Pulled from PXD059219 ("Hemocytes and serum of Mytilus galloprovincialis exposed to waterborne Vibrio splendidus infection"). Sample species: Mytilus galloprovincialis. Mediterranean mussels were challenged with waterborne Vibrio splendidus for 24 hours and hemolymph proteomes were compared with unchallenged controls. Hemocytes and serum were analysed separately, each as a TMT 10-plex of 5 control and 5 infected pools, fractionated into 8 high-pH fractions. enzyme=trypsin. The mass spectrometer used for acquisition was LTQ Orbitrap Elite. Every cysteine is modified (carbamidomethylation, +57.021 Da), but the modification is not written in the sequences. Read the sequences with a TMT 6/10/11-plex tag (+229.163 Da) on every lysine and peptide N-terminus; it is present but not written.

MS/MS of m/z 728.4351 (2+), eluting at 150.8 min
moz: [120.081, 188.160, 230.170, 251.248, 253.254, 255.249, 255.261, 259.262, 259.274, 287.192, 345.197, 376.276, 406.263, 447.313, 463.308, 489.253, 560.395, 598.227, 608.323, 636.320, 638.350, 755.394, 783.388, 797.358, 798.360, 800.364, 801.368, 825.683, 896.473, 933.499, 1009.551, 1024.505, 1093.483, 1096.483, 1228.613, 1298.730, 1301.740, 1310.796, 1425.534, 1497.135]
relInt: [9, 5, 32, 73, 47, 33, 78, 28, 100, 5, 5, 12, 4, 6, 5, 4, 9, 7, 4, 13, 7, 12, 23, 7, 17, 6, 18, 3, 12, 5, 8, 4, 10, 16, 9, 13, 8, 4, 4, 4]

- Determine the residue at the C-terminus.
  K, lysine.

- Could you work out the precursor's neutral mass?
  1454.856 Da, the result of (m/z minus 1.00728) times 2.

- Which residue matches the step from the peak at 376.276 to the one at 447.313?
  The interval measures 71.037 and matches alanine (A), residue mass 71.037.

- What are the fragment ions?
  y1 +K (376.276), y2 +A (447.313), y3 +L (560.395), b1 +D (345.197), b3 +SG (489.253), b4 +F (636.320), b5 +F (783.388), b6 +I (896.473), b7 +L (1009.551), a4 (608.323), a5 (755.394), F immonium (120.081), cleaved tag (230.170)

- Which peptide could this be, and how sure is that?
  DSGFFILAK
Confidence in the match: 0.99
Could also be: none

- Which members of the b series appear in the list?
  b1, b3, b4, b5, b6 and b7.

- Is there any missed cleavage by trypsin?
  Zero.

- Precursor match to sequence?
  We calculate m/z 728.4342, so the error is +1.2 ppm.

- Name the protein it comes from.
  Switch-associated protein 70 (MGAL_10B037953, A0A8B6D599), residues 736 to 744; the same sequence is also encoded elsewhere (other genes: 1).